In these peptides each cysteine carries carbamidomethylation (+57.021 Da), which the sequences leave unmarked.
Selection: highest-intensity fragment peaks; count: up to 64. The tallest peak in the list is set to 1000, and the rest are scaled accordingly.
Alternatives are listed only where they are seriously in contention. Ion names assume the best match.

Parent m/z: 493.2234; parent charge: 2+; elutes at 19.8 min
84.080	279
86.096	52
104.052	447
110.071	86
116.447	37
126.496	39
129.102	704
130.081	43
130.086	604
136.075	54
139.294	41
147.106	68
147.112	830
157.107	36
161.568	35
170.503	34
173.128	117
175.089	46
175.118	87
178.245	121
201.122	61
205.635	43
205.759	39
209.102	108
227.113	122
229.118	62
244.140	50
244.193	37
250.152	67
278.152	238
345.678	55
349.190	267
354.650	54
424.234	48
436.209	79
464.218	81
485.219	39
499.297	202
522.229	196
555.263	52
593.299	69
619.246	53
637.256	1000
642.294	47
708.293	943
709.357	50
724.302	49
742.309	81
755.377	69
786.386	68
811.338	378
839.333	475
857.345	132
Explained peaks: imm(K-NH3) = 84.080 | imm(M) = 104.052 | y_1-H2O = 129.102 | y_1-NH3 = 130.086 | imm(Y) = 136.075 | y_1 = 147.112 | b_2-NH3 = 227.113 | b_2 = 244.140 | y_2 = 278.152 | y_3 = 349.190 | b_6^2+ = 354.650 | y_4 = 464.218 | b_4 = 522.229 | b_5-H2O = 619.246 | b_5 = 637.256 | b_6 = 708.293 | y_6-H2O = 724.302 | y_6 = 742.309 | a_7 = 811.338 | b_7 = 839.333
Assignment: SRYDDAMK
P(correct): 0.99
Competing matches: none in contention
Precursor error: -1.3 ppm
Intensity explained: 76%
Bonds covered: 5 of 7

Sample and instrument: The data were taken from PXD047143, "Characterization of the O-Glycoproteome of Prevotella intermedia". Taxonomy: Prevotella intermedia ATCC 25611 = DSM 20706. Conditions of this sample: strain: ATCC 25611. Protease used: trypsin. Instrument used: Orbitrap Fusion Lumos.